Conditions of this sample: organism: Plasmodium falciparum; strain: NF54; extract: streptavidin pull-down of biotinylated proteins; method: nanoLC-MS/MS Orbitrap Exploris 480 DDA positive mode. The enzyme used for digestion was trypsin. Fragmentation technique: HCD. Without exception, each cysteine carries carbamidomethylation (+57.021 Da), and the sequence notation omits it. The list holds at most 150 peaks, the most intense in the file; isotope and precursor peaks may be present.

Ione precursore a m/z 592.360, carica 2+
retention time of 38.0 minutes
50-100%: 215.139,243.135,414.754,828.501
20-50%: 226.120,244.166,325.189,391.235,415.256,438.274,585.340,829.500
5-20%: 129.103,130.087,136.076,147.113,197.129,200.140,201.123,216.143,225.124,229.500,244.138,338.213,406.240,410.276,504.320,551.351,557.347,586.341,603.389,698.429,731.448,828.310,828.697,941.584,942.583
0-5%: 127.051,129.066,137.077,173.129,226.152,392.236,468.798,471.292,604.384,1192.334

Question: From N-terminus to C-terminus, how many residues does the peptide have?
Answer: 10 residues in total.

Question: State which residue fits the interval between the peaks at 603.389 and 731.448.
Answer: The spacing of 128.059 matches glutamine (Q), whose residue mass is 128.059.

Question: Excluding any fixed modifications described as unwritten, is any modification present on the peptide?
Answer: Negative.

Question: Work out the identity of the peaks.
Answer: {"215.139": "a2", "828.501": "y7", "243.135": "b2", "414.754": "y7^2", "829.500": "y7 M+1", "244.166": "y2", "226.120": "internal PQ", "325.189": "internal PQV", "585.340": "internal PQVLF", "438.274": "internal LPQV", "415.256": "y7^2 M+1", "391.235": "y3", "129.103": "y1-H2O", "603.389": "y5", "225.124": "b2-H2O", "147.113": "y1", "941.584": "y8", "406.240": "y7-NH3^2", "504.320": "y4", "216.143": "a2 M+1", "244.138": "b2 M+1", "586.341": "internal PQVLF M+1", "942.583": "y8 M+1", "731.448": "y6", "130.087": "y1-NH3", "392.236": "y3 M+1", "471.292": "y8^2"}

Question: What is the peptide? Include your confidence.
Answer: {"EILPQVLFPK": "near certain"}

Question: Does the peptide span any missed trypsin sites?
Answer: Missed sites: 0.

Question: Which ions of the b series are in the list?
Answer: b2.

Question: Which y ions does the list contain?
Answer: y1, y2, y3, y4, y5, y6, y7 and y8.

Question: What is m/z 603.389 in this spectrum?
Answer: The ion observed at m/z 603.389 is y5. It represents the last 5 residues (VLFPK), charge 1+.